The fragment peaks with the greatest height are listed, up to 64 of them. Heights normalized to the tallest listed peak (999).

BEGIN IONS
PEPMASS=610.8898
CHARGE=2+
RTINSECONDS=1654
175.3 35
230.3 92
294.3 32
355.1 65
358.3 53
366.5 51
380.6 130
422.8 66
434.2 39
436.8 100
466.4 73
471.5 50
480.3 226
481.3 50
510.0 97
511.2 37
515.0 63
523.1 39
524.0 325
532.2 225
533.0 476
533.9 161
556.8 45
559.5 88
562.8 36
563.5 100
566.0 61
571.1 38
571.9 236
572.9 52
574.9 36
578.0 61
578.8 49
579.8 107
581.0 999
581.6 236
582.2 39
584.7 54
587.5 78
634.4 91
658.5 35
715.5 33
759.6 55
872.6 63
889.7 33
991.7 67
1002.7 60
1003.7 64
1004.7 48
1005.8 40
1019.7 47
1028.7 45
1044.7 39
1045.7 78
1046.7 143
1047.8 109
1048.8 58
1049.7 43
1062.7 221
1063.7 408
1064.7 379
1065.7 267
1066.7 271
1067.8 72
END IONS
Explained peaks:
y1	175.3
y5	563.5
y6	634.4
b1	587.5
b2	658.5
b3	759.6
b4	872.6
b4^2	436.8
b5^2	480.3
b6	1046.7
b6^2	524.0
b6-H2O	1028.7
a1	559.5
b6 iso1	1047.8
ID: [TMT6plex]-K[TMT6plex]ATLSSR
Reliability: very likely, 90%
Mods: a TMT 6/10/11-plex tag on the N-terminus and a TMT 6/10/11-plex tag on K1; Calculated monoisotopic mass: 1219.7654 Da; Mass error: -0.3 ppm; Intensity explained: 20%; Bond coverage: 6 of 6; Protein match: Histone H2B (PECAL_1P13530, A0A8J2WQN5); Protein's organism: Pelagomonas calceolata; Measured neutral mass: 1219.765 Da

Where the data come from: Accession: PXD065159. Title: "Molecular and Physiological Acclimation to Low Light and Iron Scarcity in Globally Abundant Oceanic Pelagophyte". This sample is of Pelagomonas calceolata origin. Sample conditions: strain: CCMP1756; material: cells; medium: Aquil synthetic seawater; mixed conditions: iron replete, deplete and resupply at high and low light, day and night, plus pooled reference; fraction: 9. Proteolysis was carried out with trypsin. Fragmentation was carried out by CID, with LTQ Orbitrap Velos as the instrument. The fragment scans are low resolution (about ±0.5 m/z).